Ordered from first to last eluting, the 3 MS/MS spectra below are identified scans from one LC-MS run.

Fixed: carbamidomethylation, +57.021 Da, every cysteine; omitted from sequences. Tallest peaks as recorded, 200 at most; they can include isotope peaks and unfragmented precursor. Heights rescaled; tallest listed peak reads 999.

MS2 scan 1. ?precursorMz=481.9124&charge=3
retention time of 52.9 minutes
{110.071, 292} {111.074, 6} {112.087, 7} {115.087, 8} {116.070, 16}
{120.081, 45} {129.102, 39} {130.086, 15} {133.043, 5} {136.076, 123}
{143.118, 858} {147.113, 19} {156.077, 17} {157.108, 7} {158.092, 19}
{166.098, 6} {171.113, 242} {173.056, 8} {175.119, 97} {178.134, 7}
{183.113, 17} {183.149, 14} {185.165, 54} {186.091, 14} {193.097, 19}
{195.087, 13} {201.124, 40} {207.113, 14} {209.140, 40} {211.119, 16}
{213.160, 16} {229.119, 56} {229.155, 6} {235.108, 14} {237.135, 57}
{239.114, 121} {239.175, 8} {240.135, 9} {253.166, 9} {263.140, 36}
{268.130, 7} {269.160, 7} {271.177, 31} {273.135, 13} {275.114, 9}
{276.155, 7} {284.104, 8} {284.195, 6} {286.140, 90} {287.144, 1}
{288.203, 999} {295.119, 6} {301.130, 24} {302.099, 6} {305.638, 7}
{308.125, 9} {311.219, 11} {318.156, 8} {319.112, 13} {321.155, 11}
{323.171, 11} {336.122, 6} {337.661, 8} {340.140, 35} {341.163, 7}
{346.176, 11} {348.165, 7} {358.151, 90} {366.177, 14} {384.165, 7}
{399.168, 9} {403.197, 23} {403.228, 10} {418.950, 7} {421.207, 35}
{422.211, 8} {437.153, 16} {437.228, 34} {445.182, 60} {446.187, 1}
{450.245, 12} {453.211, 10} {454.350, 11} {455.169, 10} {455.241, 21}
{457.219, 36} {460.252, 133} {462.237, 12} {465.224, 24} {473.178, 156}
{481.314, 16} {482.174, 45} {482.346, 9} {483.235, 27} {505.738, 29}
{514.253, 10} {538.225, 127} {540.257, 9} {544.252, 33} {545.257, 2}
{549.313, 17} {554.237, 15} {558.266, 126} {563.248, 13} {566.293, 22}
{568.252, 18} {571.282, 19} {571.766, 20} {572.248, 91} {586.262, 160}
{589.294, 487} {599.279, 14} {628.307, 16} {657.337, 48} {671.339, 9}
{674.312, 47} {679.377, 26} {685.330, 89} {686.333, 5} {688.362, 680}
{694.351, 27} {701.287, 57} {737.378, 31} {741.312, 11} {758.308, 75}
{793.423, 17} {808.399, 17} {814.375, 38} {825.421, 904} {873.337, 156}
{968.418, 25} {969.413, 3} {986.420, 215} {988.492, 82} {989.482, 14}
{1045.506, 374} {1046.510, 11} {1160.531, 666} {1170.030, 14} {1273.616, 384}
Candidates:
1) AVIDGYHVEGDLR [very strong, 99%]
Molecular formula: C63H98N18O21
Precursor mass error: -0.0 ppm
Matched intensity: 72%
Backbone bonds with an ion: 11 of 12
Observed mass: 1442.715 Da
Residues the ladder does not order: A1-V2
Annotated peaks:
175.119 → y_1
288.203 → y_2
403.228 → y_3
460.252 → y_4
589.294 → y_5
688.362 → y_6
825.421 → y_7
988.492 → y_8
1045.506 → y_9
1160.531 → y_10
1273.616 → y_11
171.113 → b_2
284.195 → b_3
157.108 → y_1-H2O
158.092 → y_1-NH3
271.177 → y_2-NH3
571.282 → y_5-H2O
671.339 → y_6-NH3
808.399 → y_7-NH3
514.253 → y_9-H2O++
571.766 → y_10-H2O++
628.307 → y_11-H2O++
143.118 → a_2
173.056 → DG internal
185.165 → VI-CO internal
201.124 → ID-CO internal
209.140 → HV-CO internal
213.160 → VI internal
229.119 → ID internal
237.135 → HV internal
273.135 → YH-CO internal
301.130 → YH internal
302.099 → EGD internal
348.165 → HVE-H2O internal
358.151 → GYH internal
366.177 → HVE internal
457.219 → GYHV internal
473.178 → DGYH internal
110.071 → imm(H)
112.087 → imm(R-NH3)
136.076 → imm(Y)
111.074 → imm(H) iso1
1046.510 → y_9 iso1
Further peaks fit a co-eluting peptide: ADVLIYDR/2 at m/z 482.76, with b_3 286.140, y_3 453.211, y_4 566.293, y_5 679.377

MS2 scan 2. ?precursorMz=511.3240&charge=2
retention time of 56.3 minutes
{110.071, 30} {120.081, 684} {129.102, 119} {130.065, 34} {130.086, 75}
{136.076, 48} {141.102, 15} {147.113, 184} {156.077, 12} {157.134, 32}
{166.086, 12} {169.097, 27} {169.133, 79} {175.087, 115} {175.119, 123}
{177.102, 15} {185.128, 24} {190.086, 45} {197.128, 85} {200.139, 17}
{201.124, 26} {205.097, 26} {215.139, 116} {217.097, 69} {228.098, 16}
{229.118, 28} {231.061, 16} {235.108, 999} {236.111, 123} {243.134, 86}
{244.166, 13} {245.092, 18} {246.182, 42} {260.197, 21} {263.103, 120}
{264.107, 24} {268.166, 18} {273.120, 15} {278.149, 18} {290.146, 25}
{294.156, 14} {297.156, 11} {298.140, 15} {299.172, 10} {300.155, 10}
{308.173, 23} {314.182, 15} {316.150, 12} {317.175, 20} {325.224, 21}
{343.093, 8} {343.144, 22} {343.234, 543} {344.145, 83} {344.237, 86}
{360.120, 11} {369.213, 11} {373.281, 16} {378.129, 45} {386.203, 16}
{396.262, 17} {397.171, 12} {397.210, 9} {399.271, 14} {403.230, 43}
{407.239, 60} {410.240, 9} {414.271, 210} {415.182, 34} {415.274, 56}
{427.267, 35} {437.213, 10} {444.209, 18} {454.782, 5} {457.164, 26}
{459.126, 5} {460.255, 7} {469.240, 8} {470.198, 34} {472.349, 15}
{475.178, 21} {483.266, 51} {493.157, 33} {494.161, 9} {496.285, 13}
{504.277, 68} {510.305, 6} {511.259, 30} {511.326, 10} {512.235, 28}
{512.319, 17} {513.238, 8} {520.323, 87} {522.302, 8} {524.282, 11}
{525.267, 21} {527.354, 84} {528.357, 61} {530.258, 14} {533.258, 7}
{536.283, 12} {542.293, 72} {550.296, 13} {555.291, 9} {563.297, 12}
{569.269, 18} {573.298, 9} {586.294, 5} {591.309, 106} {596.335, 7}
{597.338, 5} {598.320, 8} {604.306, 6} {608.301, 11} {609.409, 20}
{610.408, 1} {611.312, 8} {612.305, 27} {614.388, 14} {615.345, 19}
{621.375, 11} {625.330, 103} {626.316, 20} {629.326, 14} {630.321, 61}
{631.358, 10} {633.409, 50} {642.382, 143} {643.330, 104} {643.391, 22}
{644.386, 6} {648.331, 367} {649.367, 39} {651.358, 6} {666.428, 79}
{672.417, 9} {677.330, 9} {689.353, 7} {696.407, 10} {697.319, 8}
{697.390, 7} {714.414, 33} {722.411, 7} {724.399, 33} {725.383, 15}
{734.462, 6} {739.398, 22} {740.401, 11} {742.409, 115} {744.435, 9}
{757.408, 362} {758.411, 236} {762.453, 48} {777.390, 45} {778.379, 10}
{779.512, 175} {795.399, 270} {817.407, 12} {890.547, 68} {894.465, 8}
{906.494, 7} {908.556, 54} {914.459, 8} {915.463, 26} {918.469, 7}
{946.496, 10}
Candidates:
1) LELGHVLIK [strong, 90%]
Molecular formula: C48H84N12O12
Precursor mass error: +0.3 ppm
Matched intensity: 14%
Backbone bonds with an ion: 8 of 8
Observed mass: 1020.633 Da
Residues the ladder does not order: none
Annotated peaks:
147.113 → y_1
260.197 → y_2
373.281 → y_3
472.349 → y_4
609.409 → y_5
666.428 → y_6
779.512 → y_7
908.556 → y_8
454.782 → y_8++
243.134 → b_2
550.296 → b_5
649.367 → b_6
762.453 → b_7
129.102 → y_1-H2O
130.086 → y_1-NH3
890.547 → y_8-H2O
631.358 → b_6-H2O
744.435 → b_7-H2O
215.139 → a_2
522.302 → a_5
621.375 → a_6
511.326 → precursor++
110.071 → imm(H)
610.408 → y_5 iso1

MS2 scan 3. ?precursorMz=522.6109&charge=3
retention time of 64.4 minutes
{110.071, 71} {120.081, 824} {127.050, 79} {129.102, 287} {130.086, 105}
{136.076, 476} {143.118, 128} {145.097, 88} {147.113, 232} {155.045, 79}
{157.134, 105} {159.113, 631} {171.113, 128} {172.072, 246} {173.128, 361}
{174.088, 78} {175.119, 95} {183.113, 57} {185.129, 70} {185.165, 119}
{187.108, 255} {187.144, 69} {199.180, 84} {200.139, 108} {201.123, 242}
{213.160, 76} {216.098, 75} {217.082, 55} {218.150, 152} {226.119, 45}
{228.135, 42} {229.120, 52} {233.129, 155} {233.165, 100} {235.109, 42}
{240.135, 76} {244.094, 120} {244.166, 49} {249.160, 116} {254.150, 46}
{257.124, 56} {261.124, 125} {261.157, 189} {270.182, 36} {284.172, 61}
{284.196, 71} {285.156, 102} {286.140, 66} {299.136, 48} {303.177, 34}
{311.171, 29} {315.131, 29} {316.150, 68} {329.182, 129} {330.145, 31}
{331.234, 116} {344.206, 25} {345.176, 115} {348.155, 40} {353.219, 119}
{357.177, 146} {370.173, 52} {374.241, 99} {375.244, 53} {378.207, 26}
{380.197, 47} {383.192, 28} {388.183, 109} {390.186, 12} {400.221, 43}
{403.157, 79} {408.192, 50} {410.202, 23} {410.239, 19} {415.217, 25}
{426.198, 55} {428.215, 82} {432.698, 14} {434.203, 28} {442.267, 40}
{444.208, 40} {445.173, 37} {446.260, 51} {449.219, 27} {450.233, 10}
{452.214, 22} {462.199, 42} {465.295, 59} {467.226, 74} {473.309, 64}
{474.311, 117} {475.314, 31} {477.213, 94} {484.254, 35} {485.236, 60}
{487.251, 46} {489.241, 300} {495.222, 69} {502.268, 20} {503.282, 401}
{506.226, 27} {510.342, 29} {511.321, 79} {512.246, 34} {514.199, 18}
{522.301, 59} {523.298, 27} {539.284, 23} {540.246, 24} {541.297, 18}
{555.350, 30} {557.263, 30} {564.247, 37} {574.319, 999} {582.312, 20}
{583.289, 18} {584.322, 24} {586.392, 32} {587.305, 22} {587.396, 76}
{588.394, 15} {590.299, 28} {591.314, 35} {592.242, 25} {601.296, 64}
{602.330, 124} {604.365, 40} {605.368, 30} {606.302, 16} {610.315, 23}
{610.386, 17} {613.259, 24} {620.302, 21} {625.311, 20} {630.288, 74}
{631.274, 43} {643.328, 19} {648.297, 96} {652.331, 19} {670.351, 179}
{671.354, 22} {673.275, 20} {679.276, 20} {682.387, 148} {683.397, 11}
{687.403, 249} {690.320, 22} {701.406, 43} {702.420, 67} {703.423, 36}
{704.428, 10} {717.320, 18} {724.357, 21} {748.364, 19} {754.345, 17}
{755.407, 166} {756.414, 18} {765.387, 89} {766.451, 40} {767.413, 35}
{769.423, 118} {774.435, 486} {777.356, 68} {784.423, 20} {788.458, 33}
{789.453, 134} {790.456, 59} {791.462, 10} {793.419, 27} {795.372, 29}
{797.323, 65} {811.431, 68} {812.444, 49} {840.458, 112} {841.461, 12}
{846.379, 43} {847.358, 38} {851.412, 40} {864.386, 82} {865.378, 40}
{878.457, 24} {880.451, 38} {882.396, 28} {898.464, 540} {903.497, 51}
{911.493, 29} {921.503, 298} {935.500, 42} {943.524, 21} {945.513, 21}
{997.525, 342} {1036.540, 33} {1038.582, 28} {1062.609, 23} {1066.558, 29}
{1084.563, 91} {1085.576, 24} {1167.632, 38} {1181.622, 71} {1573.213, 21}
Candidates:
1) SISEITGIYLGEGAR [strong, 90%]
Molecular formula: C68H112N18O24
Precursor mass error: +0.8 ppm
Matched intensity: 11%
Backbone bonds with an ion: 8 of 14
Observed mass: 1564.811 Da
Residues the ladder does not order: S1-I2, S3-I5, G7-I8, G11-E12, G13-A14
Annotated peaks:
175.119 → y_1
303.177 → y_3
489.241 → y_5
602.330 → y_6
765.387 → y_7
935.500 → y_9
1036.540 → y_10
201.123 → b_2
748.364 → y_7-NH3
183.113 → b_2-H2O
173.128 → a_2
136.076 → imm(Y)

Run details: Proteins were digested with trypsin. Spectra from Orbitrap Exploris 480.